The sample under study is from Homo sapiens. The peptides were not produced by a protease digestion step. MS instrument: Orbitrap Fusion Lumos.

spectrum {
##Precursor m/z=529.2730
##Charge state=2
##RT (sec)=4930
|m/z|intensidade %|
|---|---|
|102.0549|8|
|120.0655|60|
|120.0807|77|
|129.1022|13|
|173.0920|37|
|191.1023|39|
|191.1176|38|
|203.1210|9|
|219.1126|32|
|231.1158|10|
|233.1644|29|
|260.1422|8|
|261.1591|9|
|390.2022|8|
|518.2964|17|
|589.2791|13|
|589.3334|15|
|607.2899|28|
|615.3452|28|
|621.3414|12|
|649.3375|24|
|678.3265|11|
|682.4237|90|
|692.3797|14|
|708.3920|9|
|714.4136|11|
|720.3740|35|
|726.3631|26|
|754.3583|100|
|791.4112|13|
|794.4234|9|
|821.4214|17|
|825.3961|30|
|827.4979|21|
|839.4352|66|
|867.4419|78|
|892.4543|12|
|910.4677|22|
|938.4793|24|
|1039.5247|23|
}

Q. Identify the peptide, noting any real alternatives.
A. FAMKEFIAT
Match confidence: 0.99
Runners-up: none found

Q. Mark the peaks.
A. 102.05 y1-H2O, 120.07 y1, 120.08 immonium F, 173.09 y2-H2O, 191.10 y2, 191.12 a2, 219.11 b2, 231.12 b4-NH3 2+, 233.16 int. FI-CO, 260.14 int. MK, 261.16 int. FI, 390.20 int. EFI, 518.30 int. KEFI, 589.28 b5-H2O, 607.29 b5, 708.39 y6, 726.36 a6, 754.36 b6, 821.42 y7-H2O, 839.44 y7, 867.44 b7, 892.45 y8-H2O, 910.47 y8, 938.48 b8

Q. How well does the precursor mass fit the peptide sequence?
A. Referenced to the computed m/z of 529.2730, the error is 0.0 ppm.

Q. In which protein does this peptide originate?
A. Intraflagellar transport protein 74 homolog (IFT74, Q96LB3), residues 557 to 565.

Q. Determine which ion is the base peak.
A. The ion b6 accounts for m/z 754.3583: the first 6 residues (FAMKEF), charge 1+.